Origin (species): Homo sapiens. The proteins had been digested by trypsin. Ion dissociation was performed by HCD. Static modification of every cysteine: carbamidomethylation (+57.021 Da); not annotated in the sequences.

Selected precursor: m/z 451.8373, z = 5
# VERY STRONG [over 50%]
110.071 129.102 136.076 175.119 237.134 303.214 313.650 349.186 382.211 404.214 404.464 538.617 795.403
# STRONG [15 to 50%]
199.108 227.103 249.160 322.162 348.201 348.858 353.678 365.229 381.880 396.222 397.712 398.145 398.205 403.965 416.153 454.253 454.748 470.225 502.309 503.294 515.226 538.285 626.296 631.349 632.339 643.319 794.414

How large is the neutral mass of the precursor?
Computed: 2254.150 Da. Method: (m/z − 1.00728) × 5.

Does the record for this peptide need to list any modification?
The answer is no.

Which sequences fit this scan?
KVHYDPEKDVHIYEAQKR, near certain, 99%

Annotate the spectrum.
[(110.071, "immonium H"), (136.076, "immonium Y"), (175.119, "y_1"), (199.108, "internal-PE-CO"), (227.103, "internal-PE"), (237.134, "internal-VH"), (303.214, "y_2"), (313.650, "b_5-NH3++"), (322.162, "b_5++"), (348.201, "b_3-NH3"), (348.858, "y_8+++"), (365.229, "b_3"), (381.880, "y_9+++"), (397.712, "y_6++"), (416.153, "internal-HYD"), (454.253, "y_7++"), (470.225, "internal-DPEK"), (502.309, "y_4"), (515.226, "internal-VHYD"), (538.285, "y_13+++"), (626.296, "b_5-NH3"), (631.349, "y_5"), (643.319, "b_5"), (794.414, "y_6")]

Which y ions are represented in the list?
y1, y2, y4, y5, y6, y7, y8, y9 and y13.

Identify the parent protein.
Protein N-lysine methyltransferase METTL21A (METTL21A, Q8WXB1), residues 195 to 212.